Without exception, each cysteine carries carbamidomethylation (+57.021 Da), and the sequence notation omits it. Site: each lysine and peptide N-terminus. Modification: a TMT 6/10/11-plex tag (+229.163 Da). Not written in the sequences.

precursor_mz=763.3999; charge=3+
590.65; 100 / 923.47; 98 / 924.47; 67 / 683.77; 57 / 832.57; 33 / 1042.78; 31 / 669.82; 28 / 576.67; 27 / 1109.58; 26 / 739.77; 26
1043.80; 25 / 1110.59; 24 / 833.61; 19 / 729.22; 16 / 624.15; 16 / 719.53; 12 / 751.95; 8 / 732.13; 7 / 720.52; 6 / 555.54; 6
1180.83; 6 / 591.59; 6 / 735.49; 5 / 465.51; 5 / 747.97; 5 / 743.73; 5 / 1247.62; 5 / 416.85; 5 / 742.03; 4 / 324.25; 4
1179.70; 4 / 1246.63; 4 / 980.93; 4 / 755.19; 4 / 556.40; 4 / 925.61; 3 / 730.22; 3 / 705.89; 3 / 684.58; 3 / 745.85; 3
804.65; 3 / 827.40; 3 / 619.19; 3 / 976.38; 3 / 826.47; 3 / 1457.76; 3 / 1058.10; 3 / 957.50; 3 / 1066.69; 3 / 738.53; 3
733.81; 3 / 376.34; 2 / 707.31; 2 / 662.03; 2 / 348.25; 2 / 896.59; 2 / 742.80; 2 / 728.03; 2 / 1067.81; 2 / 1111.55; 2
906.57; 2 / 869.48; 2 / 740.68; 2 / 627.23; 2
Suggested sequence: VGGIYLPLHWPAQECYR
ID confidence: confident
PTMs: only the fixed ones
Molecular formula: C104[13C]4H159N26[15N]O26S
Theoretical neutral mass: 2287.1775 Da
Mass error: +0.2 ppm
Share of listed intensity explained: 69%
Backbone bonds with an ion: 7 of 16
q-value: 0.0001
Protein match: Tumor necrosis factor alpha-induced protein 3 (TNFAIP3, P21580)
Organism: Homo sapiens
Neutral mass: 2287.178 Da
Ions assigned:
* 555.54 = y8²⁺
* 590.65 = b9²⁺
* 624.15 = y9²⁺
* 627.23 = y4
* 683.77 = b10²⁺
* 719.53 = b5
* 720.52 = b5 isotope
* 729.22 = y11²⁺
* 732.13 = b11²⁺
* 804.65 = a6
* 826.47 = y6
* 832.57 = b6
* 833.61 = b6 isotope
* 923.47 = y7
* 924.47 = y7 isotope
* 1042.78 = b8
* 1043.80 = b8 isotope
* 1109.58 = y8
* 1179.70 = b9
* 1246.63 = y9

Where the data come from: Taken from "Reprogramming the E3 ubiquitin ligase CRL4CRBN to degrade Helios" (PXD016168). Organism: Homo sapiens. The sample: run type: fraction series; strain: Jurkat; material: cells; health: T-cell acute lymphoblastic leukemia cell line; time: 4 hours; tmt channels: vehicle (DMSO) x3, ALV1 1 µM, ALV2 1 µM; fraction: 21. Enzyme used for proteolysis: trypsin. Precursors were fragmented using CID; instrument: Orbitrap Fusion Lumos. Fragment masses are of low resolution, good to about 0.5 m/z.